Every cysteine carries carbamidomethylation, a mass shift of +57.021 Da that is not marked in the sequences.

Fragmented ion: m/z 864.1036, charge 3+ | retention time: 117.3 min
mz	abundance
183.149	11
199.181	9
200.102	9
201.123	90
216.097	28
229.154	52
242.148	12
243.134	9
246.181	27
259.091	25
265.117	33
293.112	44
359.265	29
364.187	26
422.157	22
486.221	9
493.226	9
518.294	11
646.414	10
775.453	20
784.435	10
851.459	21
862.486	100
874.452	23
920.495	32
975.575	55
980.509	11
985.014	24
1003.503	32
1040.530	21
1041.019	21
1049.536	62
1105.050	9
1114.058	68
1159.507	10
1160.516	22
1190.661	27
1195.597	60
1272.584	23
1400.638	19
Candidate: SLYEEEICLLQSQISETSVIVK, carrying a sodium ion in place of a proton (+21.982 Da) at an undetermined site
Estimated confidence: highly likely
Runners-up: nothing close
Protein match: Keratin, type II cuticular Hb2 (KRT82, Q9NSB4)
Location: 255-276
Ion assignments: 201.12 [b2+]; 216.10 [internal QS]; 229.15 [y2-NH3+]; 242.15 [internal LQ]; 246.18 [y2+]; 259.09 [internal EE]; 265.12 [internal E(na)I]; 293.11 [internal YE]; 359.27 [y3+]; 364.19 [b3+]; 422.16 [internal YEE]; 493.23 [b4+]; 646.41 [y6+]; 775.45 [y7+]; 862.49 [y8+]; 975.58 [y9+]; 985.01 [y17++]; 1040.53 [y18-H2O++]; 1041.02 [y18-NH3++]; 1049.54 [y18++]; 1105.05 [y19-H2O++]; 1114.06 [y19++]; 1190.66 [y11+]; 1195.60 [y20++]; 1272.58 [b10+]; 1400.64 [b11+]

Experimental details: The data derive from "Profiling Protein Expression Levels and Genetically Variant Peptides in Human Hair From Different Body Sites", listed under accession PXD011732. Taxon: Homo sapiens. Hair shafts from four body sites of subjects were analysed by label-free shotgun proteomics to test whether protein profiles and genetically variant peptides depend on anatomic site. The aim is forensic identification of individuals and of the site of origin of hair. Proteolytic enzyme: trypsin. Instrument: Q Exactive, HCD.